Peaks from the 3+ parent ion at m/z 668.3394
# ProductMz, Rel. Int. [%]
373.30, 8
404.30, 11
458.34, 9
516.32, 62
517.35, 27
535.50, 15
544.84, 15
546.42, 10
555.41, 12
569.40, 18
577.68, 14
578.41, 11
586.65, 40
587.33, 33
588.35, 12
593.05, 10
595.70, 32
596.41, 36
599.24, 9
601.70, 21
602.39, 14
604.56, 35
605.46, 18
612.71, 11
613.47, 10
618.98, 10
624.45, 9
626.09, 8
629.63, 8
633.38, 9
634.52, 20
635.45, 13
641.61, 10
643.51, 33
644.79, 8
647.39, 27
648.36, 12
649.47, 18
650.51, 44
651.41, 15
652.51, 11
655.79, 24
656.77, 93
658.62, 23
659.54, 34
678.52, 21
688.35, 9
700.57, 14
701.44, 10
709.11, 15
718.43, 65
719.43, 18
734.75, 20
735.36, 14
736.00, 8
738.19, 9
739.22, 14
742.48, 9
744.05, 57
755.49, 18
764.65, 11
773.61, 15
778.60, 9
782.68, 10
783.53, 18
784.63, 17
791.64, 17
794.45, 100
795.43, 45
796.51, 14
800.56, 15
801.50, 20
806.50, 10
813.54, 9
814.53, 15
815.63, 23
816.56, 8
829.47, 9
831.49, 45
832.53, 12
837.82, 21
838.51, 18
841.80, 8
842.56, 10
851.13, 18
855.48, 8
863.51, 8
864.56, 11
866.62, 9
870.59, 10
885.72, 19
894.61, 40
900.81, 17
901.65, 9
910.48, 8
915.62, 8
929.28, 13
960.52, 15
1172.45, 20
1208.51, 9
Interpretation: NTLEETLNQEINSLQEK
Assignment confidence: good, 90%
Modified residues: none
Elemental formula: C83H139N23O34
Mass error: +5.4 ppm
Backbone bonds with an ion: 14 of 16
Order not fixed by the main ion series: N1-T2, L3-E4
What each peak is: {"y3": 404.30, "b4 or b8 2+": 458.34, "y4": 517.35, "y9 2+": 544.84, "b10 2+": 586.65, "b5": 587.33, "b5 iso1": 588.35, "y5": 604.56, "y5 iso1": 605.46, "b11 2+": 643.51, "y11 2+": 658.62, "b6": 688.35, "y12 2+": 709.11, "y6": 718.43, "y6 iso1": 719.43, "b13 2+": 744.05, "y13 2+": 773.61, "b14 2+": 800.56, "b7": 801.50, "y7-H2O": 813.54, "y7": 831.49, "y7 iso1": 832.53, "b15 2+": 864.56, "y15 2+": 894.61, "b16 2+": 929.28, "y8": 960.52}

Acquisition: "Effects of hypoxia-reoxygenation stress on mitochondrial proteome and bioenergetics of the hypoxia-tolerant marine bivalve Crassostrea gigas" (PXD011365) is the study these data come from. Sample: Magallana gigas. The sample: material: gill mitochondria; extract: phosphoprotein-enriched mitochondrial proteins. Peptides were produced with trypsin as the protease. Low-resolution MS/MS; allow 0.5 m/z on fragment masses.